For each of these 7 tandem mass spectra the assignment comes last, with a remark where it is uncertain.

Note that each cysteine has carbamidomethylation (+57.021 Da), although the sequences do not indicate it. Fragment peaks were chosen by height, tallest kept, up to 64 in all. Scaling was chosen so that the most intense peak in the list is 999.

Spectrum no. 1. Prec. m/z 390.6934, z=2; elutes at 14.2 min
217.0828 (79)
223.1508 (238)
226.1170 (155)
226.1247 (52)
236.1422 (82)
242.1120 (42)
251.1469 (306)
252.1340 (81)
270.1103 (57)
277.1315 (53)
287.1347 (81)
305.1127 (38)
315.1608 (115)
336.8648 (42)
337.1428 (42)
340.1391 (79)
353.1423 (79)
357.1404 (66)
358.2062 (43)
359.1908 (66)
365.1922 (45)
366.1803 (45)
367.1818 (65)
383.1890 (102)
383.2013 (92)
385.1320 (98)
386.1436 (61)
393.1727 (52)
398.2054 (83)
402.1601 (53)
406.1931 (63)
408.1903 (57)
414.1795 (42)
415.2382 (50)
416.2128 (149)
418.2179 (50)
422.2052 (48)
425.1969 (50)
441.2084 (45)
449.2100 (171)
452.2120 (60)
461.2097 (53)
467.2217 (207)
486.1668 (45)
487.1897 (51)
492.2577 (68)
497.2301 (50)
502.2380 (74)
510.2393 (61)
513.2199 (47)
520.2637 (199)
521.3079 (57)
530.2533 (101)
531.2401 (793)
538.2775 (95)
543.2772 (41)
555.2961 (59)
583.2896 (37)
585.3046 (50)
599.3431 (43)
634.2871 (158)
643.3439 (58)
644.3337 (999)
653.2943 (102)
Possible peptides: unknown
Precursor neutral mass: 779.372 Da

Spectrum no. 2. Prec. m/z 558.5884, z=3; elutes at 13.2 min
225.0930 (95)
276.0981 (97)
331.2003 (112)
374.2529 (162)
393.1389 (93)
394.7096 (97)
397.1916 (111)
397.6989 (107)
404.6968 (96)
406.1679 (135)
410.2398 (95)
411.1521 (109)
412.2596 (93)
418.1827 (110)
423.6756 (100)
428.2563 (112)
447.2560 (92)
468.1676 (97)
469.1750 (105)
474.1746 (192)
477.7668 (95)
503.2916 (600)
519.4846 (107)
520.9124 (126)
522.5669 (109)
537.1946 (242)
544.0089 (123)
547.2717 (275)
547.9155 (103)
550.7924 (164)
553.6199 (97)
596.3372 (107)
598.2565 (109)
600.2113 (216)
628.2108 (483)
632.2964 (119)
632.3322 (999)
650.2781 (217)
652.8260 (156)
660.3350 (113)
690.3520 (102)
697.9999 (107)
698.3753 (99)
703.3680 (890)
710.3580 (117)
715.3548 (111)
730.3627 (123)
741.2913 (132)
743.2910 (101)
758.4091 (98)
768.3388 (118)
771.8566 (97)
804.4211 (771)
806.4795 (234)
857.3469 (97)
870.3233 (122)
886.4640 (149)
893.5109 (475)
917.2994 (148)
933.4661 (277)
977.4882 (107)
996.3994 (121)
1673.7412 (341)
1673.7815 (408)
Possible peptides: unassigned
Precursor neutral mass: 1672.743 Da

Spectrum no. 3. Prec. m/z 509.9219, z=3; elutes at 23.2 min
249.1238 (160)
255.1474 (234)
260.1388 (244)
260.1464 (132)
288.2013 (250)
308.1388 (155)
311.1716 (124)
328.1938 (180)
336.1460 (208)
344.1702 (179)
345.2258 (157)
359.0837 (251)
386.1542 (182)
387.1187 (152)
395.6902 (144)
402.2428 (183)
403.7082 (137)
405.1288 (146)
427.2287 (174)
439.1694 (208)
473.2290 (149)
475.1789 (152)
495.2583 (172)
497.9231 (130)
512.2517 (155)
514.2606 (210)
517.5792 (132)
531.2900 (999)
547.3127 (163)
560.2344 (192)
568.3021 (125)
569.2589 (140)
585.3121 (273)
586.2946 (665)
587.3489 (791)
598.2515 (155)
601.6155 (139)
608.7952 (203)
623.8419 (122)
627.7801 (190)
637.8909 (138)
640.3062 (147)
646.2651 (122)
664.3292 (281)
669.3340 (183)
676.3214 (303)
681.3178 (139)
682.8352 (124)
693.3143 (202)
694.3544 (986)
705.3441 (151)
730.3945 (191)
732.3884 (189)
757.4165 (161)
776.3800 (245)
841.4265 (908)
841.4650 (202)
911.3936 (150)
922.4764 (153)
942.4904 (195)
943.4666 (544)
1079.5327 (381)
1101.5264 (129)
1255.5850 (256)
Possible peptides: unknown
Precursor neutral mass: 1526.744 Da

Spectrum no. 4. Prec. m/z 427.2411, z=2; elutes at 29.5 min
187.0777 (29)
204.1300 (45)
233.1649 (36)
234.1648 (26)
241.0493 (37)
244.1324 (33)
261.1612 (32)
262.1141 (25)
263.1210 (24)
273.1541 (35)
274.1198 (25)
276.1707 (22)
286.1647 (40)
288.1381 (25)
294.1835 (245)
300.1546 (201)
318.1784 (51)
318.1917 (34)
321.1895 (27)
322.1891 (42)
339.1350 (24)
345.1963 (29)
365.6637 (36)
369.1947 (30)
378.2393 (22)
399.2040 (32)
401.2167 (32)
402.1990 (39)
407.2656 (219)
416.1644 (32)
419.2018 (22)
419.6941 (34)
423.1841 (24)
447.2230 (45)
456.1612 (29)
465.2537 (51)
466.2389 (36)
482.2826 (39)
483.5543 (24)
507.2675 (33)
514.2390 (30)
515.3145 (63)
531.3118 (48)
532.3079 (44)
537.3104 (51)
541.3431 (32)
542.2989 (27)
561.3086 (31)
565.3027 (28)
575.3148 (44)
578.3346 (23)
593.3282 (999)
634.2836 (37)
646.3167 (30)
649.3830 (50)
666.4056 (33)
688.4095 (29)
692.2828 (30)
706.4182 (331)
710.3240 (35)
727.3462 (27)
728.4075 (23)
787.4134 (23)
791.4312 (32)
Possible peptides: no peptide assigned
Precursor neutral mass: 852.468 Da

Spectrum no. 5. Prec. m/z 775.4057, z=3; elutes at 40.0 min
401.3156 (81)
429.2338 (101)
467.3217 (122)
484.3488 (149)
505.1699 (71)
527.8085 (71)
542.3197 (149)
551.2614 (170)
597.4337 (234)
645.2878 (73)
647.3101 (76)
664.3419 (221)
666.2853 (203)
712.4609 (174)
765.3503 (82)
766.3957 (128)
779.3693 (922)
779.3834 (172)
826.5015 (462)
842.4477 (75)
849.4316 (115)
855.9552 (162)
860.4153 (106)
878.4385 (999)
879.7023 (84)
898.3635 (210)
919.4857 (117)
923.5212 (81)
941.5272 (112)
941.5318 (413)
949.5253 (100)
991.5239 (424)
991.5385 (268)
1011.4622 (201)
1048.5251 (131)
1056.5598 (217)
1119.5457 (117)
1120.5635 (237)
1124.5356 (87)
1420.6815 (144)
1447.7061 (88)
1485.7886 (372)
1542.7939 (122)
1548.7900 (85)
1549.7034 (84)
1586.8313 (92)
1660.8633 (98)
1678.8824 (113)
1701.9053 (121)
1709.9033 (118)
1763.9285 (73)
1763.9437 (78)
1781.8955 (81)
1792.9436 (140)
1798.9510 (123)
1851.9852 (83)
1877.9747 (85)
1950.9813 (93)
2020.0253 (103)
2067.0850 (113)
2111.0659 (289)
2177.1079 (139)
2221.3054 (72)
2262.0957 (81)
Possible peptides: no peptide assigned
Precursor neutral mass: 2323.195 Da

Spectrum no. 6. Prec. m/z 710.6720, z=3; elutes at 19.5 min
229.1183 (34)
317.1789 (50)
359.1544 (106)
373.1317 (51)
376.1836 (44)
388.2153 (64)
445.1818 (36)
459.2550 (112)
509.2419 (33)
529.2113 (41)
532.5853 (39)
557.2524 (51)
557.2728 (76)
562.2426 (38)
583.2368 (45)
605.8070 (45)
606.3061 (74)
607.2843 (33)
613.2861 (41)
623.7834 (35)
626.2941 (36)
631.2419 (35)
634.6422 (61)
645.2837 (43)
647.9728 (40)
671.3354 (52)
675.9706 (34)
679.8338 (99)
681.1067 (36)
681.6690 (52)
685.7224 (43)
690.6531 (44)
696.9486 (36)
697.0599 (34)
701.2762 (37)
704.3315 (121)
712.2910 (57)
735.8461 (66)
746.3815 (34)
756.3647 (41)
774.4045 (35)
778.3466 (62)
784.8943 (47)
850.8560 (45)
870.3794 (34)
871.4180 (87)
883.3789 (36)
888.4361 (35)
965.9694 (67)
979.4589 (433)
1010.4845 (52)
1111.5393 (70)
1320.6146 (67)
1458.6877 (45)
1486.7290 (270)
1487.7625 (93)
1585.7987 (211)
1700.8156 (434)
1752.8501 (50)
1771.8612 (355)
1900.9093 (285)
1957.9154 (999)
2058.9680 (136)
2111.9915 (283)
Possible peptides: unassigned
Precursor neutral mass: 2128.994 Da

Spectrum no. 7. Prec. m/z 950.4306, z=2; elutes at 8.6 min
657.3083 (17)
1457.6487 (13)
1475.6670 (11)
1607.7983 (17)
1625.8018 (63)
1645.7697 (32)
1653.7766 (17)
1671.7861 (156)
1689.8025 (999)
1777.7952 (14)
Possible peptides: unknown
Precursor neutral mass: 1898.847 Da

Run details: In terms of species, the sample is from Mus musculus. Cell lysis, YBX1 immunoprecipitation, SDS-PAGE, in-gel reduction (DTT), alkylation (iodoacetamide) and trypsin digestion, peptide extraction with acetonitrile/formic acid; LC-MS/MS on Q Exactive HF. Experimental condition: material: bone marrow myeloma cells; treatment: immunoprecipitation with anti-YBX1 antibody; extract: YBX1 immunoprecipitate, in-gel trypsin digest. Digestion of the proteins employed trypsin. Fragmentation was carried out by CID, with Q Exactive HF as the instrument.